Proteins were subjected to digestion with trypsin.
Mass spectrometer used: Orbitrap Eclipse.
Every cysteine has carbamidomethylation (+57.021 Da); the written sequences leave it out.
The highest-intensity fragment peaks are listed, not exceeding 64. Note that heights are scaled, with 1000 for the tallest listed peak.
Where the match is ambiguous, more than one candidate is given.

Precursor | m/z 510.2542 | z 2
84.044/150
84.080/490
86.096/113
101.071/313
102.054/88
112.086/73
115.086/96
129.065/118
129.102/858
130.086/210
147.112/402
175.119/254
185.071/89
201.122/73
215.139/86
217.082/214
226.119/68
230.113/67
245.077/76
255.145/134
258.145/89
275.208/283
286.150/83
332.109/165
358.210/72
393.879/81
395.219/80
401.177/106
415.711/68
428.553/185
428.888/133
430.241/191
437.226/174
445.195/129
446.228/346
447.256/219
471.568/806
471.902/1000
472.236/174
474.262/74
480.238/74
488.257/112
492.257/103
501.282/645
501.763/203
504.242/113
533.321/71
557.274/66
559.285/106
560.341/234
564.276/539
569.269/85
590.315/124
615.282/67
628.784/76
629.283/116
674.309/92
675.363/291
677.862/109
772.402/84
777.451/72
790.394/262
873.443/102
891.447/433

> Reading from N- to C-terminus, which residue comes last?
Lysine, K.

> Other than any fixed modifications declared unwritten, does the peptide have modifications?
No modifications to list.

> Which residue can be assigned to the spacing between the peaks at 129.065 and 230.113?
Spacing 101.048 -> threonine (T), residue mass 101.048.

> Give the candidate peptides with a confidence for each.
GATDDIGDKK, probability 0.99

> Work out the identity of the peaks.
y1-H2O+ 129.102; immonium K-NH3 84.080; y8+ 891.447; y1+ 147.112; y8++ 446.228; a2+ 101.071; y6+ 675.363; y2+ 275.208; y7+ 790.394; y5+ 560.341; y4+ 447.256; y1-NH3+ 130.086; internal TDD 332.109; internal TDDI 445.195; b2+ 129.065; immonium L/I 86.096; b3+ 230.113

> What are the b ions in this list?
b2 and b3.

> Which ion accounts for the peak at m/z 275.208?
The peak at m/z 275.208 is the ion y2+, which here means the last 2 residues (KK), charge 1+.